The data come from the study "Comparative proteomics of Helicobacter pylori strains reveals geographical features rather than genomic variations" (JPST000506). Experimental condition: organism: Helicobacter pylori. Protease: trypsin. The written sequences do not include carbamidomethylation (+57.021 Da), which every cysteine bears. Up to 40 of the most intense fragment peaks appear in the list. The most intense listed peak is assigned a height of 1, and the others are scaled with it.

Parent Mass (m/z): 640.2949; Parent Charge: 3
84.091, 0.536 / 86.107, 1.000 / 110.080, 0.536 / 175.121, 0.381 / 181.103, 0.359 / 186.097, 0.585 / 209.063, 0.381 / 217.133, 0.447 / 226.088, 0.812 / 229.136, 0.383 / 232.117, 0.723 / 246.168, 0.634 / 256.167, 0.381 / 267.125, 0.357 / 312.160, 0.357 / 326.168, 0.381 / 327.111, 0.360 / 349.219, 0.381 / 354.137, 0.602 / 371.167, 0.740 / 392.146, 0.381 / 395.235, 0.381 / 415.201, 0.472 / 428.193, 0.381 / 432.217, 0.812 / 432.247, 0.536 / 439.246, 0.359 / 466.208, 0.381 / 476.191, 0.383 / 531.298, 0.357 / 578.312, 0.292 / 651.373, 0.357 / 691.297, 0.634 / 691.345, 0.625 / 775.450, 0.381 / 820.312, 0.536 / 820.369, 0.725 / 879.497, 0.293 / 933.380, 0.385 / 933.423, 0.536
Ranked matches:
#1 GQNAIENQMIECVGEAR 90%
Formula: C76H127N25O29S2
Theoretical neutral mass: 1917.8673 Da
Precursor mass error: -2.3 ppm
Cleavages seen: 7 of 16
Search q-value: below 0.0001
Measured neutral mass: 1917.863 Da
Order not shown by the fragments: G1-A4, I5-M9, G14-A16
What each peak is:
ion	m/z
y1	175.121
y2-NH3	229.136
b4-NH3	354.137
b4	371.167
y4-NH3	415.201
y4	432.217
y5	531.298
y6	691.297
y7	820.369
y8	933.423